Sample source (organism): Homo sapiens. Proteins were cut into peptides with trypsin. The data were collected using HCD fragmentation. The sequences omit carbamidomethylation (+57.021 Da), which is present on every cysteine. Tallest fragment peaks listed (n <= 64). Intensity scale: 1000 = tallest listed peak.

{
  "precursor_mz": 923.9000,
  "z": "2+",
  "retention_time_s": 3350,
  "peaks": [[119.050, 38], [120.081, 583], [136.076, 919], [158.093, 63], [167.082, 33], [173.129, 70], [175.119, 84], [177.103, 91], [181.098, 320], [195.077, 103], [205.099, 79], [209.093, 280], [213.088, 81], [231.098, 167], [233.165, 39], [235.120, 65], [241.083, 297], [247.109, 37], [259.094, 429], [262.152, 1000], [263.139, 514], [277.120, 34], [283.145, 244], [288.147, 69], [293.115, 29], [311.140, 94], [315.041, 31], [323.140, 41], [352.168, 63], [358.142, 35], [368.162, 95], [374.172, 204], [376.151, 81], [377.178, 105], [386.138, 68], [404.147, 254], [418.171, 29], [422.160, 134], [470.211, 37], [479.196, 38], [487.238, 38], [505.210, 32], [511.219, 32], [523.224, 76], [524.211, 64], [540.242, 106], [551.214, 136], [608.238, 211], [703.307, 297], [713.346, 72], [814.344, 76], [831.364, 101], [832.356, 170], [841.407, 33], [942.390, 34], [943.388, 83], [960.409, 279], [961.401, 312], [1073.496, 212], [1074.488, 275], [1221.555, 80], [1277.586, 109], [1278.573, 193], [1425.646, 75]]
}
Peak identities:
175.119: y1
262.152: y2
377.178: y3
540.242: y4
703.307: y5
832.356: y6
961.401: y7
1074.488: y8
1221.555: y9
1278.573: y10
1425.646: y11
259.094: b2
422.160: b3
158.093: y1-NH3
523.224: y4-NH3
814.344: y6-H2O
943.388: y7-H2O
241.083: b2-H2O
404.147: b3-H2O
551.214: b4-H2O
608.238: b5-H2O
231.098: a2
177.103: internal-FG-CO
205.099: internal-FG
283.145: internal-YF-CO
293.115: internal-EY
311.140: internal-YF
352.168: internal-FGF
368.162: internal-YFG
120.081: imm(F)
136.076: imm(Y)
Candidate: EEYFGFIEQ[+0.9840]YYDSR (confidence 99%)
Mods: deamidation on Q9; Monoisotopic mass: 1845.7734 Da; Precursor mass error: +6.5 ppm; Backbone bonds with an ion: 12 of 13; From protein: TBC1 domain family member 22B (TBC1D22B, Q9NU19); Protein positions: 243-256; Species: Homo sapiens; Precursor neutral mass: 1845.785 Da; Residues whose order the peaks leave open: none